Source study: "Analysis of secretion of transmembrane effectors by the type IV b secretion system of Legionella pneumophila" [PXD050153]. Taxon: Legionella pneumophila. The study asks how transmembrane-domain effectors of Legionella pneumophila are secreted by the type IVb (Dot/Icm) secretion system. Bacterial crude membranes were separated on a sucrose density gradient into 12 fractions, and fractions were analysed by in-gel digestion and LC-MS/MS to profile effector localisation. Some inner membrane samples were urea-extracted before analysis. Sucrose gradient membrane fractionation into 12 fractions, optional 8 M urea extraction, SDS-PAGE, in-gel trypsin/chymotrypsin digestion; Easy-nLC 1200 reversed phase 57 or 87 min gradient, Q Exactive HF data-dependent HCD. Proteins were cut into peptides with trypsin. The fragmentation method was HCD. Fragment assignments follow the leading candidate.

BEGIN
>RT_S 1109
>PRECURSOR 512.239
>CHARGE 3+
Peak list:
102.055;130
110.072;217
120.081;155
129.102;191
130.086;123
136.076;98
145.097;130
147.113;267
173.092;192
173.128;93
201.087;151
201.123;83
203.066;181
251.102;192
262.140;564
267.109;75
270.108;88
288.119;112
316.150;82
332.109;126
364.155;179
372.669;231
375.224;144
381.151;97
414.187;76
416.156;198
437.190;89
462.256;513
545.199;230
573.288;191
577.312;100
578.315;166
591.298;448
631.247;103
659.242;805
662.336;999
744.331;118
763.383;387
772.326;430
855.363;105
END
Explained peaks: y1 at 147.113, y2 at 262.140, y3 at 375.224, y4 at 462.256, y5 at 591.298, y6 at 662.336, y7 at 763.383, b3 at 416.156, b4 at 545.199, b5 at 659.242, b6 at 772.326, b7²⁺ at 437.190, y1-H2O at 129.102, y1-NH3 at 130.086, y5-H2O at 573.288, b7-H2O at 855.363, a2 at 251.102, a5 at 631.247, a6 at 744.331, int(TA-CO) at 145.097, int(TA) at 173.092, int(SI-CO) at 173.128, int(AE) at 201.087, int(SI) at 201.123, int(HE) at 267.109, int(AES-H2O) at 270.108, int(AES) at 288.119, int(SID) at 316.150, int(HEN) at 381.151, imm(E) at 102.055, imm(H) at 110.072, imm(Y) at 136.076
Assignment: DYHENLTAESIDK
Assignment confidence: high
Mods: none; Calculated monoisotopic mass: 1533.6947 Da; Share of listed intensity explained: 86%; Bonds covered: 10 of 12; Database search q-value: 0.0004; Measured neutral mass: 1533.695 Da; Residues whose order the peaks leave open: D1-H3